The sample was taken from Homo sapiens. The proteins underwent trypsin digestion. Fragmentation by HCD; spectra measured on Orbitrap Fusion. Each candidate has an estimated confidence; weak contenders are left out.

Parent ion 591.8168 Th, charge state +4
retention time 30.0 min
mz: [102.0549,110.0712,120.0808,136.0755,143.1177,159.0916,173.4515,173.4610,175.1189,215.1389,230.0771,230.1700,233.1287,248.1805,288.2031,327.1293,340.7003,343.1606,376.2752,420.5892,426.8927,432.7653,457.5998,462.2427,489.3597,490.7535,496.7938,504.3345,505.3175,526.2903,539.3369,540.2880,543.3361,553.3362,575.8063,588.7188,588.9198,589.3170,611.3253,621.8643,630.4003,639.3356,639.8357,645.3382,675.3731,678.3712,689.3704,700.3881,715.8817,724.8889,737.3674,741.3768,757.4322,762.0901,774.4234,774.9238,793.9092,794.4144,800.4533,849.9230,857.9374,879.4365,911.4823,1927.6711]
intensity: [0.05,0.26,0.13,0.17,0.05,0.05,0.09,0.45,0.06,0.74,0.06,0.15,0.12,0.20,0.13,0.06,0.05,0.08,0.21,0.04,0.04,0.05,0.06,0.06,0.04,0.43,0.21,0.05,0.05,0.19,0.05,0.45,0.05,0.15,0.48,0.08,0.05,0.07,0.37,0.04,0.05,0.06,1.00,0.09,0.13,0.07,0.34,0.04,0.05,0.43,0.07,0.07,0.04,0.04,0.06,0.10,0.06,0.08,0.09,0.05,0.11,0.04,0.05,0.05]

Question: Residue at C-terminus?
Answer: V, valine.

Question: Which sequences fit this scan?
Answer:
1. (tmt)-AIEHADGGVAAGVAVLDNPYPV, almost certain, 99%

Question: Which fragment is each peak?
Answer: b12^2 = 639.8357, y2 = 215.1389, b10^2 = 575.8063, b9^2 = 540.2880, b8^2 = 490.7535, b14^2 = 724.8889, b11^2 = 611.3253, b13^2 = 689.3704, immonium H = 110.0712, immonium Y = 136.0755, intact tag = 230.1700, b15^2 iso1 = 774.9238, LDN internal = 343.1606, b15^2 = 774.4234, b7^2 = 462.2427, DNP internal = 327.1293, DN internal = 230.0771, b4^2 = 340.7003, b14-H2O^2 = 715.8817, b3 = 543.3361, immonium E = 102.0549

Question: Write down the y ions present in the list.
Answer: y2.

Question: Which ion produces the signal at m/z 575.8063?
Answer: The peak at m/z 575.8063 is the ion b10^2, which here means the first 10 residues (AIEHADGGVA), charge 2+.

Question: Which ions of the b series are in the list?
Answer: b3, b4, b7, b8, b9, b10, b11, b12, b13, b14 and b15.

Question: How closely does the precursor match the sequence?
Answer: m/z (calc) = 591.8154; error = +2.4 ppm.